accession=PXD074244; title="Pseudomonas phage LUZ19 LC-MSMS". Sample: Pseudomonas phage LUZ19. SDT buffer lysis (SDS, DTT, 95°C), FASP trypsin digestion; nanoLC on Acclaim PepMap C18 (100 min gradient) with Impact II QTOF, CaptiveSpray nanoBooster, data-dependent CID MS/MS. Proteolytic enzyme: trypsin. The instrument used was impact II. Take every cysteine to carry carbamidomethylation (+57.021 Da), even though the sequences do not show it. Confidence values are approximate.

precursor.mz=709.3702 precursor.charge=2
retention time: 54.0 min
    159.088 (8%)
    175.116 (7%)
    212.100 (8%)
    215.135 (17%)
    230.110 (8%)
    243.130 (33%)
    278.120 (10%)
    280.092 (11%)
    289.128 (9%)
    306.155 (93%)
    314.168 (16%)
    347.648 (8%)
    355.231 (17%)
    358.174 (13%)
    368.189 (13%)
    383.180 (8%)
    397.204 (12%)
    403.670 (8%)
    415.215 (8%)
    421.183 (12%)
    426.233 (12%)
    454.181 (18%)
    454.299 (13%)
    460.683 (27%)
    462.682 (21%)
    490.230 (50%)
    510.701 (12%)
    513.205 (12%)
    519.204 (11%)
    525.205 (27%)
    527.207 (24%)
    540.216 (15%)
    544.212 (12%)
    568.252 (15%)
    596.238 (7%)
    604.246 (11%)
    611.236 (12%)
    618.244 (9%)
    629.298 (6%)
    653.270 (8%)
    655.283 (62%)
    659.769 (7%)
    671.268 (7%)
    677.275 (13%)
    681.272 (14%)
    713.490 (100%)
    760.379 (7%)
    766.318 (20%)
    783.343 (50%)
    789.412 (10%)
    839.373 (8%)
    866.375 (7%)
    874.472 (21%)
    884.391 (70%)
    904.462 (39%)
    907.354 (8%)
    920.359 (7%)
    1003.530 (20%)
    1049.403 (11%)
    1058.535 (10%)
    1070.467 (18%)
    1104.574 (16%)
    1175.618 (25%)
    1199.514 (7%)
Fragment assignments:
904.462,y8
243.130,b2
1175.618,y11
1003.530,y9
1104.574,y10
314.168,b3
397.204,b4-H2O
415.215,b4
First choice: IEATVDGELELTK - strong
PTMs: none | Elemental formula: C61H104N14O24 | Monoisotopic mass: 1416.7348 Da | Precursor mass error: -6.3 ppm | Share of listed intensity explained: 14% | Bond coverage: 4 of 12 | From protein: Tail tubular protein B (gp34, A9J7C0) | Residues: 638-650 | Precursor neutral mass: 1416.726 Da | Residues the ladder does not order: I1-E2, D6-K13